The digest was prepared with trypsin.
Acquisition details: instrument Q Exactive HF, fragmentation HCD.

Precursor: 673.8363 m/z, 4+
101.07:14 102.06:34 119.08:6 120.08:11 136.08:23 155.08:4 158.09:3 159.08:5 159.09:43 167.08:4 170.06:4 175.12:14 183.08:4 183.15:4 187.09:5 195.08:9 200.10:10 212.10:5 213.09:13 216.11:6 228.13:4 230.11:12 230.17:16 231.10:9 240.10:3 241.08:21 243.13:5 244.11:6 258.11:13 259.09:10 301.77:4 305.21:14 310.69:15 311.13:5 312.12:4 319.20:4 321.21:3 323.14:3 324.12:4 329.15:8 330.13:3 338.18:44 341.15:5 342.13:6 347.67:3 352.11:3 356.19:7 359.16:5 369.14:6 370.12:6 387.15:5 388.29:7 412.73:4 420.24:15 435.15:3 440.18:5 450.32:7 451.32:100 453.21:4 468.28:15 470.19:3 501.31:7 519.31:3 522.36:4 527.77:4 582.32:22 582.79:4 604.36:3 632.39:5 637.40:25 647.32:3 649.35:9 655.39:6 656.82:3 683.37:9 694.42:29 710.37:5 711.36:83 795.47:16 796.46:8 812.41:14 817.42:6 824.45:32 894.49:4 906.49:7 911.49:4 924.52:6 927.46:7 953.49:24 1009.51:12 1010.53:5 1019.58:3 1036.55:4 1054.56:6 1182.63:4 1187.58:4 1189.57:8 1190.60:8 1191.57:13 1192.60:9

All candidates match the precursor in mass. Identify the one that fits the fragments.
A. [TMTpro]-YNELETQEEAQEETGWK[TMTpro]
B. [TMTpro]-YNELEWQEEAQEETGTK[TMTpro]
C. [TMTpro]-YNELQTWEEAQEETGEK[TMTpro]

Answer: A ([TMTpro]-YNELETQEEAQEETGWK[TMTpro]).

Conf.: 99%
Explained peaks:
ion	m/z
immonium Q	101.07
immonium E	102.06
immonium Y	136.08
internal-TG	159.08
immonium W	159.09
internal-AQ	200.10
internal-TQ-H2O	212.10
internal-ET-H2O	213.09
internal-GW-CO	216.11
internal-TQ	230.11
internal-ET	231.10
internal-QE-H2O	240.10
internal-EE-H2O	241.08
internal-EL	243.13
internal-GW	244.11
internal-QE	258.11
internal-EE	259.09
cleaved tag	305.21
y_2-NH3++	310.69
internal-EAQ-H2O	311.13
internal-EEA-H2O	312.12
y_2++	319.20
internal-EAQ	329.15
internal-EEA	330.13
internal-ETQ-H2O	341.15
internal-ETQ	359.16
internal-QEE-H2O	369.14
internal-QEE	387.15
y_1+	451.32
b_1+	468.28
b_2+	582.32
y_7-NH3++	582.79
y_2+	637.40
a_3+	683.37
y_3+	694.42
b_3+	711.36
y_4+	795.47
a_4+	796.46
b_4+	824.45
y_5+	924.52
b_5+	953.49